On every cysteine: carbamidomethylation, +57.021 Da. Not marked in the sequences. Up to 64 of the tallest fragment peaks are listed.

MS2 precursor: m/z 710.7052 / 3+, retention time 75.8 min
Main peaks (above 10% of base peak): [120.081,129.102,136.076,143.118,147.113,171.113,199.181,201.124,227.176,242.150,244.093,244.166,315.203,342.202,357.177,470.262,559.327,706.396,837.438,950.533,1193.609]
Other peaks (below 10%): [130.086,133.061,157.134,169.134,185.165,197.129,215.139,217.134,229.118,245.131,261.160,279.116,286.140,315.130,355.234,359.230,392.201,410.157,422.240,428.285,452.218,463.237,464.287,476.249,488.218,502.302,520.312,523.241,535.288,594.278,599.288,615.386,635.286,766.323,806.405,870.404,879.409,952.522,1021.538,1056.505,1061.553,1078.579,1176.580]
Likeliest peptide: IQIFLSQPFSVAEAFTGM[Oxidation]K, fairly high
Formula: C99H152N22O28S
Backbone bonds with an ion: 9 of 18
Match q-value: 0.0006
From protein: ATP synthase subunit beta (atpD, A0A857DMA9)
Protein's organism: Dehalobacter restrictus
Order taken from the database: I1-Q2, S6-F9, S10-V11, A12-A14, T16-M18
Fragment assignments: 120.081 (immonium F) | 242.150 (b2+) | 147.113 (y1+) | 129.102 (y1-H2O+) | 870.404 (y8+) | 130.086 (y1-NH3+) | 806.405 (y8-CH4SO+) | 502.302 (b4+) | 599.288 (y5+) | 355.234 (b3+) | 1056.505 (y10+) | 535.288 (y5-CH4SO+) | 615.386 (b5+) | 452.218 (y4+)
Probably co-isolated: LIDQIMFMLAPK, charge 2, m/z 710.39; its peaks: 227.176 (b2+) | 244.166 (y2+) | 315.203 (y3+) | 342.202 (b3+) | 428.285 (y4+) | 470.262 (b4+) | 559.327 (y5+) | 706.396 (y6+) | 837.438 (y7+) | 1078.579 (y9+) | 1193.609 (y10+)

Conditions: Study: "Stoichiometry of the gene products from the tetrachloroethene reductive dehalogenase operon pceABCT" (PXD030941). Source species: Dehalobacter restrictus. Digestion protease: trypsin. Instrument and fragmentation method: Orbitrap Exploris 480, HCD.